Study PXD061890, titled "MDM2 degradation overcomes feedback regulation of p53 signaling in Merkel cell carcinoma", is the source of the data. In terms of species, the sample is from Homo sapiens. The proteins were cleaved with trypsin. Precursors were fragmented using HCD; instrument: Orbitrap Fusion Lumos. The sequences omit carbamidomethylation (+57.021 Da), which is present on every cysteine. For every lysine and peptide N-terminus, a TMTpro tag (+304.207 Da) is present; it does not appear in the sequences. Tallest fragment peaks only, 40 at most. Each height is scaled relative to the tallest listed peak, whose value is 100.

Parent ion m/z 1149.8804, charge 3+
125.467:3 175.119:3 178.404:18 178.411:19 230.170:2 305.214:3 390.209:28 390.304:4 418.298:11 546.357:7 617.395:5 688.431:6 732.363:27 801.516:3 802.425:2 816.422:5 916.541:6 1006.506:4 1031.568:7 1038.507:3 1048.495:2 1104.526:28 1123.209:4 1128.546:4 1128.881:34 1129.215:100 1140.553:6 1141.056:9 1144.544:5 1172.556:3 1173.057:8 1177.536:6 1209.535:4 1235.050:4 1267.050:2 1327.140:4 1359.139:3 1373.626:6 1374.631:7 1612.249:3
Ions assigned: y4 at 390.21 | y12 at 1104.53 | y8 at 732.36 | b1 at 418.30 | b20++ isotope at 1173.06 | b2 at 546.36 | y15 isotope at 1374.63 | b7 at 1031.57 | y15 at 1373.63 | b6 at 916.54 | b4 at 688.43 | b3 at 617.40 | parent-CH4SO+++ at 1128.55 | a1 at 390.30 | b5 at 801.52 | b20++ at 1172.56 | cleaved tag at 305.21 | y1 at 175.12
Top hit: LQAALDDEEAGGRPAM(+15.99)EPGN(+0.98)GSLDLGGDSAGR [tentative]
Measured neutral mass: 3446.619 Da